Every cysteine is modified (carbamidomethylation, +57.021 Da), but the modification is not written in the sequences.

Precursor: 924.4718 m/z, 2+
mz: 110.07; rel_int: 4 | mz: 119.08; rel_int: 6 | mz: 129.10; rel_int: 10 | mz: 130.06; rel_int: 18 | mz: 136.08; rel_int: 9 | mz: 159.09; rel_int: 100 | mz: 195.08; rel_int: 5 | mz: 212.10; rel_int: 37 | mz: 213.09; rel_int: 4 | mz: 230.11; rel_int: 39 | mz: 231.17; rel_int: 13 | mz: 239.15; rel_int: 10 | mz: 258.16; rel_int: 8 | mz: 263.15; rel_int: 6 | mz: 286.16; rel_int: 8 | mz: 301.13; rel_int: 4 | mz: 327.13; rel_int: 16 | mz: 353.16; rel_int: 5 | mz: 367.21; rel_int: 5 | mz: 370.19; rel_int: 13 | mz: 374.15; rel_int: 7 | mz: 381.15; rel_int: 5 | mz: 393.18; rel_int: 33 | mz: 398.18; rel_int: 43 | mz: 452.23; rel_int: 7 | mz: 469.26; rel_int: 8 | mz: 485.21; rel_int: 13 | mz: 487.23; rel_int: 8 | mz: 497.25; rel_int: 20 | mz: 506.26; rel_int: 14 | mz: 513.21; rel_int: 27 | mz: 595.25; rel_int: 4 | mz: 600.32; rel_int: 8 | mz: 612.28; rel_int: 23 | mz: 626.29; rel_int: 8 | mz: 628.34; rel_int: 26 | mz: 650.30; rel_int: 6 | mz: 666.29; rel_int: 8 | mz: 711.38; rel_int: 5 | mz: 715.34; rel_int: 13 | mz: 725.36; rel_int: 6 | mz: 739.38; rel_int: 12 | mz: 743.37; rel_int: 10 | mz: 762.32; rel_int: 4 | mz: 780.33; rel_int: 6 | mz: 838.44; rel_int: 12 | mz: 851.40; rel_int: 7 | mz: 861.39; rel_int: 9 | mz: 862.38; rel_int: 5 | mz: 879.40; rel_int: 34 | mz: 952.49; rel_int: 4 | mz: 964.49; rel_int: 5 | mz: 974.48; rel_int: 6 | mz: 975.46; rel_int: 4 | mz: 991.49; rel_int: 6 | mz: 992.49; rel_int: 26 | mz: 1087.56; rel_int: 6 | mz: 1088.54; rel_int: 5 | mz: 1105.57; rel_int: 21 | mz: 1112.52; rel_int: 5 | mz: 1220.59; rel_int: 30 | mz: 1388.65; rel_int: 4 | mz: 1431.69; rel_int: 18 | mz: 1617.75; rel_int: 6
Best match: TQYLCGGVLLDPNWVL
Confidence: secure, 99%
Competing matches: none found
Chemical formula: C85H130N20O24S
Calculated mass: 1846.9288 Da
Share of listed intensity explained: 73%
Cleavages seen: 11 of 15
Source protein: Kallikrein 1-related peptidase b3 (Klk1b3, P00756)
Location: 46-61
Organism: Mus musculus
Measured neutral mass: 1846.929 Da
Identified fragments: 136.08 [imm Y]; 159.09 [imm W]; 212.10 [b2-H2O]; 213.09 [b2-NH3]; 230.11 [b2]; 231.17 [y2]; 258.16 [internal WV-CO]; 286.16 [internal WV]; 301.13 [internal NW]; 327.13 [internal DPN]; 374.15 [internal CGGV]; 393.18 [b3]; 398.18 [internal PNW]; 497.25 [internal PNWV]; 506.26 [b4]; 513.21 [internal DPNW]; 628.34 [y5]; 666.29 [b5]; 725.36 [y6-H2O]; 743.37 [y6]; 762.32 [b7-H2O]; 780.33 [b7]; 838.44 [y7-H2O]; 851.40 [a8]; 861.39 [b8-H2O]; 862.38 [b8-NH3]; 879.40 [b8]; 964.49 [a9]; 974.48 [b9-H2O]; 975.46 [b9-NH3]; 992.49 [b9]; 1087.56 [b10-H2O]; 1088.54 [b10-NH3]; 1105.57 [b10]; 1220.59 [b11]; 1431.69 [b13]

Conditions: Source species: Mus musculus. Sample conditions: extract: 80% acetonitrile supernatant, HLB solid phase extraction, reduced and alkylated peptides. The analysis was done without digesting the sample with a protease. Acquired on Q Exactive.